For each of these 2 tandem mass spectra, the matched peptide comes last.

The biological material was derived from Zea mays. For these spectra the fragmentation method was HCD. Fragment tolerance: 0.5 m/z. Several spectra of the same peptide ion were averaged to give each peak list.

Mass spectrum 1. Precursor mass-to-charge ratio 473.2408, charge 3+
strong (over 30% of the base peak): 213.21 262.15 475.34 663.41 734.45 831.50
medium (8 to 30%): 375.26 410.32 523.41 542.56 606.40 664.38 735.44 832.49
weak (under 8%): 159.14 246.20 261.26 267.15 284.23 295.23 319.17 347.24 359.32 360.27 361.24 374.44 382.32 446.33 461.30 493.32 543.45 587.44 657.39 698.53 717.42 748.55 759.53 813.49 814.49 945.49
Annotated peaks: y3 (475.34), y4 (606.40), y5 (663.41), y6 (734.45), y7 (831.50), b3 (262.15), b4 (375.26), b6 (587.44), y2-NH3 (295.23), y6-NH3 (717.42), y7-NH3 (814.49), a4 (347.24), a5 (446.33), y5 iso1 (664.38), y6 iso1 (735.44), y7 iso1 (832.49)
Sequence: GGM[+15.9949]IVLPAGMYHR (99%)
Calculated monoisotopic mass: 1416.7006 Da

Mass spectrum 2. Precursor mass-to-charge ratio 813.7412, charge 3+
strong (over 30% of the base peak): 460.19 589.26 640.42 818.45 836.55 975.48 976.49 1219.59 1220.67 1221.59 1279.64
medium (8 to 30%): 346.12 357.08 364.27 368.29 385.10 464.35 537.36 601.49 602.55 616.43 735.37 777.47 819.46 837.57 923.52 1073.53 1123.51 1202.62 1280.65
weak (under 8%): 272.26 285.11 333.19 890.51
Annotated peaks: y4 (460.19), y5 (589.26), y8 (975.48), y10 (1219.59), b3 (364.27), b6 (735.37), b6(2+) (368.29), b7 (836.55), y2-H2O (272.26), b3-H2O (346.12), b7-H2O (818.45), b10-H2O (1073.53), b10-H2O(2+) (537.36), b11-H2O or y10-NH3 (1202.62), b7-H2O iso1 (819.46), y8 iso1 (976.49), y10 iso1 (1220.67)
Sequence: HILHAYTPGTEPFSLWEGLDR (90%)
Calculated monoisotopic mass: 2438.2019 Da